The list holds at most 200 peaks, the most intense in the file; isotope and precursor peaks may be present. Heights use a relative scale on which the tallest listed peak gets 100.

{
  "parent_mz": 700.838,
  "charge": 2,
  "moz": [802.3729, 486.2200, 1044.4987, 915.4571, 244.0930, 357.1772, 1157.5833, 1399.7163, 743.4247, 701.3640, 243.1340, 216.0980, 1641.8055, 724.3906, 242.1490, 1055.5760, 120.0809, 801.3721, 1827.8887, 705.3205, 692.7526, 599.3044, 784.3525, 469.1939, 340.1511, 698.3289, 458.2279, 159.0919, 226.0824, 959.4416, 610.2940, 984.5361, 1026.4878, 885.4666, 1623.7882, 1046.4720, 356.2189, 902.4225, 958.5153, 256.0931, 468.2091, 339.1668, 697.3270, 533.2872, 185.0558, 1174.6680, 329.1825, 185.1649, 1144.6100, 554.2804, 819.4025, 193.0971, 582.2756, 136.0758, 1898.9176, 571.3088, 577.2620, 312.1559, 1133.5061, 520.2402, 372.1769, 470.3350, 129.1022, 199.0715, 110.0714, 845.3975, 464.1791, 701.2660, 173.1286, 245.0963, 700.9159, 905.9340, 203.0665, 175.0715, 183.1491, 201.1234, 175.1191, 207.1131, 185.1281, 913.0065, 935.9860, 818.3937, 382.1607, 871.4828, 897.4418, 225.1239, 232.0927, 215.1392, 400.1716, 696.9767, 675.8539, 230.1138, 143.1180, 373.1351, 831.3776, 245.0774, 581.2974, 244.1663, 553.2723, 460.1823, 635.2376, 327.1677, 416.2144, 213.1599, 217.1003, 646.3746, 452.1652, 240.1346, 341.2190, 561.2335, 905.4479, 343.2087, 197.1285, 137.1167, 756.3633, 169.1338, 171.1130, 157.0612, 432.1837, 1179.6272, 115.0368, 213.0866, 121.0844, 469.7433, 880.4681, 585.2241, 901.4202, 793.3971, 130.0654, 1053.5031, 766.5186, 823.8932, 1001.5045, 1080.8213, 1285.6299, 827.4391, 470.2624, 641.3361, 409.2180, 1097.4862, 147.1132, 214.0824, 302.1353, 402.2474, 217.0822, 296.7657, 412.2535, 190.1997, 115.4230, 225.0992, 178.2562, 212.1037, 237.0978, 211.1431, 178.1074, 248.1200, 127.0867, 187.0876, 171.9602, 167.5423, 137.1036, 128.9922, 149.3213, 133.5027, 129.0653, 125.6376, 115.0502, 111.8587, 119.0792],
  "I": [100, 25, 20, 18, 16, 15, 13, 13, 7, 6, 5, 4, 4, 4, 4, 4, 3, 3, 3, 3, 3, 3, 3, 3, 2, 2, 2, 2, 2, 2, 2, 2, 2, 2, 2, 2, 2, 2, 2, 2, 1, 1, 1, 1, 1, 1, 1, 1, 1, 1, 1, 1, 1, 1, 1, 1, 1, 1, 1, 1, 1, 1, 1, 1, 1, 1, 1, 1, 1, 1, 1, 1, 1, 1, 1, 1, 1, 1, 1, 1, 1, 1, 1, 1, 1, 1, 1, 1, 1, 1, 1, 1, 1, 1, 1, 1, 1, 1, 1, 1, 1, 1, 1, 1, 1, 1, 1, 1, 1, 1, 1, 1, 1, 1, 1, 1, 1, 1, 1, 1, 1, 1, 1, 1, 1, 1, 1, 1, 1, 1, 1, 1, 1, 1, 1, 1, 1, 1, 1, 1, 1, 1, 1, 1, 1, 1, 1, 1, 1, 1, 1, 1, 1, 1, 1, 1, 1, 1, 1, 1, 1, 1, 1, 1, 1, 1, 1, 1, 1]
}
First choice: NELEIPGQYDGR(+10)
Probability: 0.99
Other possibilities: none
Mods: a heavy SILAC label on R12
Chemical formula: C53[13C]6H91N13[15N]4O22
Explained intensity: 66%
Source protein: DNA-dependent protein kinase catalytic subunit (PRKDC, P78527)
Organism: Homo sapiens
Order taken from the database: N1-E2, G7-Q8
Peak labels: 136.0758: immonium Y; 183.1491: int. IP-CO; 185.1281: y1; 211.1431: int. IP; 215.1392: int. EL-CO; 216.0980: a2; 217.1003: a2 M+1; 225.1239: y2-NH3; 226.0824: b2-H2O; 242.1490: y2; 243.1340: int. EL; 244.0930: b2; 245.0963: b2 M+1; 329.1825: a3; 339.1668: b3-H2O; 340.1511: b3-NH3; 356.2189: int. LEI; 357.1772: b3; 372.1769: int. ELE; 458.2279: y8++; 464.1791: int. GQYD; 468.2091: b4-H2O; 469.1939: b4-NH3; 486.2200: b4; 520.2402: y4; 561.2335: int. PGQYD; 571.3088: a5; 581.2974: b5-H2O; 582.2756: b5-NH3; 599.3044: b5; 705.3205: y6; 802.3729: y7; 897.4418: y8-H2O; 915.4571: y8; 1026.4878: b9-H2O; 1044.4987: b9; 1157.5833: y10

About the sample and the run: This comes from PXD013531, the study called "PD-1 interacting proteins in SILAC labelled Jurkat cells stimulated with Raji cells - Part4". The sample was prepared from Homo sapiens. Recorded for this sample: strain: Jurkat T cells with heavy-labelled Raji B cells; material: PD-1-OST affinity-purified complexes from cell lysate; extract: Strep-Tactin affinity purification. Digestion: trypsin. The measurements were made on Orbitrap Fusion Lumos. Charge deconvolution was applied to those fragments whose charge was readable.